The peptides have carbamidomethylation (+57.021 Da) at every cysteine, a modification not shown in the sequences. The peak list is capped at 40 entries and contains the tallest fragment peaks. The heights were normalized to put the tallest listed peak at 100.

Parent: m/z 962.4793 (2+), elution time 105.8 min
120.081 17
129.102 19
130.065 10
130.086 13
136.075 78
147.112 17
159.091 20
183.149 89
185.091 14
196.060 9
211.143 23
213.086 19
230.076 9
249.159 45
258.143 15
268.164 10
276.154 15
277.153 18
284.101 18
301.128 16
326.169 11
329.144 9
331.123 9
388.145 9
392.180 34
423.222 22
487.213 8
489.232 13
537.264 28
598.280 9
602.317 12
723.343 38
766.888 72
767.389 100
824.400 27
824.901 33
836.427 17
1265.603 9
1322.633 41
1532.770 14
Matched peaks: 147.112 is y1, 276.154 is y2, 423.222 is y3, 537.264 is y4, 723.343 is y5, 836.427 is y6, 1265.603 is y10, 1322.633 is y11, 1532.770 is y13, 766.888 is y13^2, 824.400 is y14^2, 277.153 is b2, 392.180 is b3, 489.232 is b4, 602.317 is b5, 129.102 is y1-H2O, 130.086 is y1-NH3, 258.143 is y2-H2O, 249.159 is a2, 183.149 is int. PI-CO, 185.091 is int. DP-CO, 211.143 is int. PI, 213.086 is int. DP, 230.076 is int. ND, 268.164 is int. PIG, 301.128 is int. WN, 326.169 is int. DPI, 329.144 is int. NDV, 331.123 is int. TND, 388.145 is int. GTND, 598.280 is int. PIGTND, 120.081 is F immonium, 136.075 is Y immonium, 159.091 is W immonium, 767.389 is y13^2+i, 824.901 is y14^2+i
First choice: IYDPIGTNDVIWNFEK
Confidence: very high
Mods: none
Formula: C90H130N20O27
Theoretical neutral mass: 1922.9414 Da
Error: +1.4 ppm
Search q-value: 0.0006
Neutral mass: 1922.944 Da
Residues the ladder does not order: I1-Y2, T7-V10

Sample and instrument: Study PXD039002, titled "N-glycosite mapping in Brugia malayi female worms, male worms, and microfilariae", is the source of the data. The sample originates from Brugia malayi. Worm lysis in SDS/DTT, FASP trypsin digestion, optional Fbs1-GYR N-glycopeptide enrichment, PNGase F deglycosylation in 18O water; nanoLC C18 (Aurora 25 cm) 180 min gradient, Q Exactive, top-10 stepped-energy HCD, technical triplicates. The sample: material: whole worms; time: adult female; treatment: PNGase F deglycosylation in 18O water; extract: total tryptic peptides (no enrichment). The enzyme used for digestion was trypsin. Recorded with HCD fragmentation (instrument: Q Exactive).